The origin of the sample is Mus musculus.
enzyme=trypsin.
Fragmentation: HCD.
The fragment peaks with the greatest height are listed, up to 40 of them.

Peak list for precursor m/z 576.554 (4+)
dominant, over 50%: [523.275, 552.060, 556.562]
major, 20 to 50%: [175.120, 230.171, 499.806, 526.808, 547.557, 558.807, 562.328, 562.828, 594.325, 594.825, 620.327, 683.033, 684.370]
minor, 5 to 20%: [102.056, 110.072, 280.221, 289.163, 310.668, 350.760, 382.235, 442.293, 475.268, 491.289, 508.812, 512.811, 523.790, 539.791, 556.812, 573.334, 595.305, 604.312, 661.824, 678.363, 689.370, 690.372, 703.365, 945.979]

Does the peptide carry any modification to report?
Yes, modified as follows: a TMT 6/10/11-plex tag on the N-terminus, a TMT 6/10/11-plex tag on K1, phosphorylation on S4 and a TMT 6/10/11-plex tag on K13.

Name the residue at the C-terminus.
That is arginine (R).

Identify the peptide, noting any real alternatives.
[TMT6plex]-K[TMT6plex]LNS[Phospho]DEEGESSGK[TMT6plex]R - 0.99

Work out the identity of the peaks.
- y1, 175.12
- y5^2, 382.24
- y7^2, 475.27
- y8^2, 539.79
- y9^2, 604.31
- y10^2, 661.82
- b2^2, 350.76
- y9-18^2, 595.31
- b4-98^2, 442.29
- b5-98^2, 499.81
- precursor-98^4, 552.06
- E immonium, 102.06
- whole tag, 230.17

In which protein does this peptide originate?
RNA polymerase-associated protein LEO1 (Leo1, Q5XJE5), residues 628 to 641.

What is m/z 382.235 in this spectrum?
That's y5^2 at m/z 382.235, in other words the last 5 residues (SSGKR), charge 2+.

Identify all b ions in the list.
b2.